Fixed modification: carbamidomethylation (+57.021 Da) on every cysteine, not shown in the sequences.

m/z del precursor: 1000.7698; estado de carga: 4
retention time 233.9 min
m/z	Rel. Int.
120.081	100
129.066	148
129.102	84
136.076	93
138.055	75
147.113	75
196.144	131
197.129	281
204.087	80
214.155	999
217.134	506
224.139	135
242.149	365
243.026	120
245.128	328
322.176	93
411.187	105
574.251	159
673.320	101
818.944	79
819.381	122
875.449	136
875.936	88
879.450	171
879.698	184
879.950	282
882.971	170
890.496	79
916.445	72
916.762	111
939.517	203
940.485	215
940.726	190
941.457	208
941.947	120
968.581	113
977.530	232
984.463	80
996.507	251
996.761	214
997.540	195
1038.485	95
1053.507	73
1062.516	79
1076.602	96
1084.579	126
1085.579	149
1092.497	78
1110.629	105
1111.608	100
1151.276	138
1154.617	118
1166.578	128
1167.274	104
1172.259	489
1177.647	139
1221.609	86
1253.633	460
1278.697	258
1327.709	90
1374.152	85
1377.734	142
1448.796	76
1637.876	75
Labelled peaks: [(147.113, "y1"), (890.496, "y8"), (977.530, "y9"), (1076.602, "y10"), (1177.647, "y11"), (1278.697, "y12"), (1448.796, "y14"), (818.944, "y16²⁺"), (882.971, "y17²⁺"), (939.517, "y18²⁺"), (1172.259, "y34³⁺"), (1253.633, "y36³⁺"), (940.485, "y36⁴⁺"), (242.149, "b2"), (129.102, "y1-H2O"), (224.139, "b2-H2O"), (322.176, "b3-NH3"), (1053.507, "b20-NH3²⁺"), (214.155, "a2"), (996.507, "p-NH3⁴⁺"), (217.134, "internal PF-CO"), (245.128, "internal PF"), (120.081, "imm. F"), (996.761, "p-NH3⁴⁺ iso1")]
Call: QIPFPSGTPLHANSM(ox)VSENVIQSTAVTTVSSGTKEQIK
Probability: 90%
Lower-ranked matches: n/a
Mods: oxidation on M15
Theoretical neutral mass: 3999.0259 Da
Precursor mass error: +6.0 ppm
Observed mass: 3999.050 Da
Stretches of unproven order: Q1-I2, P3-F4, P5-V20, S23-T24, A25-V26, S31-I37

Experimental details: Taxon: Homo sapiens. Spectra were acquired by HCD fragmentation.